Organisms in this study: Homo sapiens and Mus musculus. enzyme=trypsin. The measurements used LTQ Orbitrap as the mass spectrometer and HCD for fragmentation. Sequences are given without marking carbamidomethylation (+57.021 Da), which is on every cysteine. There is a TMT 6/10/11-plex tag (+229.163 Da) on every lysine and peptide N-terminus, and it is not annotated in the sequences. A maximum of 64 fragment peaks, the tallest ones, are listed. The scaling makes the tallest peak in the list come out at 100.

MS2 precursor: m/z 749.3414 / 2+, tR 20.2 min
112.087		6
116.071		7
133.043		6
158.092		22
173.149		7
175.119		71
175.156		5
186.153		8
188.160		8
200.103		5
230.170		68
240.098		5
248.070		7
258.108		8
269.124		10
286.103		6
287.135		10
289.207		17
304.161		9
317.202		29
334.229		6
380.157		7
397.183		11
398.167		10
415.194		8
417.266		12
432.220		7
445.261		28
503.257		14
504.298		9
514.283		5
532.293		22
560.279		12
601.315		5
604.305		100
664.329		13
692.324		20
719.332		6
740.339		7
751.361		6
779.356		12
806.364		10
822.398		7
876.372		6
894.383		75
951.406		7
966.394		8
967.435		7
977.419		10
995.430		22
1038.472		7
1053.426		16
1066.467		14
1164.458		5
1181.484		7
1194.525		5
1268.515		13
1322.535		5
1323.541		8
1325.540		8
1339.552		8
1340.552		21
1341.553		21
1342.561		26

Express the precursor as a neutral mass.
Subtract 1.00728 from the m/z and multiply the result by 2: 1496.668 Da.

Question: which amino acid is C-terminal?
The residue is arginine (R).

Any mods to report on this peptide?
Modifications to report: none.

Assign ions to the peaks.
175.119 y1, 304.161 y2, 432.220 y3, 503.257 y4, 604.305 y5, 719.332 y6, 806.364 y7, 966.394 y8, 1053.426 y9, 1181.484 y10, 317.202 b1, 445.261 b2, 532.293 b3, 692.324 b4, 779.356 b5, 894.383 b6, 995.430 b7, 1066.467 b8, 1194.525 b9, 158.092 y1-NH3, 287.135 y2-NH3, 415.194 y3-NH3, 1164.458 y10-NH3, 514.283 b3-H2O, 876.372 b6-H2O, 977.419 b7-H2O, 289.207 a1, 417.266 a2, 504.298 a3, 664.329 a4, 751.361 a5, 967.435 a7, 1038.472 a8, 740.339 precursor-H2O^2, 200.103 int AQ, 240.098 int QE-H2O, 248.070 int SC, 258.108 int QE, 112.087 immonium R-NH3, 133.043 immonium C(cam), 230.170 tag ion

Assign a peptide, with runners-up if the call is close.
SQSCSDTAQER
Conf.: confident, 99%